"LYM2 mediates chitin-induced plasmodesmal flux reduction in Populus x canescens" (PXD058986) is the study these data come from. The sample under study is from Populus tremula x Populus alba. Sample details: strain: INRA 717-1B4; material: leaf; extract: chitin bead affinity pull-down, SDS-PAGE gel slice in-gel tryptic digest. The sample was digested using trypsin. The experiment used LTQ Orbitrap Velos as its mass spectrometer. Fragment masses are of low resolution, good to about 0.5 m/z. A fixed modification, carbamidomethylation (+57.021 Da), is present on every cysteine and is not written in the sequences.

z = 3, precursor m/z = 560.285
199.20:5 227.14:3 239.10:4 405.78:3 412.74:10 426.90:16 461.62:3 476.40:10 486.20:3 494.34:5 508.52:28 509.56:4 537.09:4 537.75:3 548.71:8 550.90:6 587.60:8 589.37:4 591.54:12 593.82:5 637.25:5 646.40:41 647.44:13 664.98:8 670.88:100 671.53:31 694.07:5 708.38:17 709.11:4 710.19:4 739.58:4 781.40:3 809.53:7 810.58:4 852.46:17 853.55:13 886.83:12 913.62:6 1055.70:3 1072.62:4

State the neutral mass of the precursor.
1677.833 Da [(m/z − 1.00728) × 3].

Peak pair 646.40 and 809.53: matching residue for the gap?
Peak-to-peak difference 163.13; matches tyrosine (Y), residue mass 163.06.

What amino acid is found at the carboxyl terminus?
K, lysine.

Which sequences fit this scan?
1) EYNVHNLYGLLESK (confidence 0.99)

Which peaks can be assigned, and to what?
646.40: y(6), 508.52: b(8)-H2O++, 852.46: b(7)-H2O, 426.90: b(7)-H2O++, 647.44: y(6) isotope, 476.40: y(4), 587.60: y(10)++, 809.53: y(7), 694.07: y(12)++, 589.37: y(5), 810.58: y(7) isotope, 1072.62: b(9)-H2O

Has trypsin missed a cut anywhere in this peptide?
No site was missed.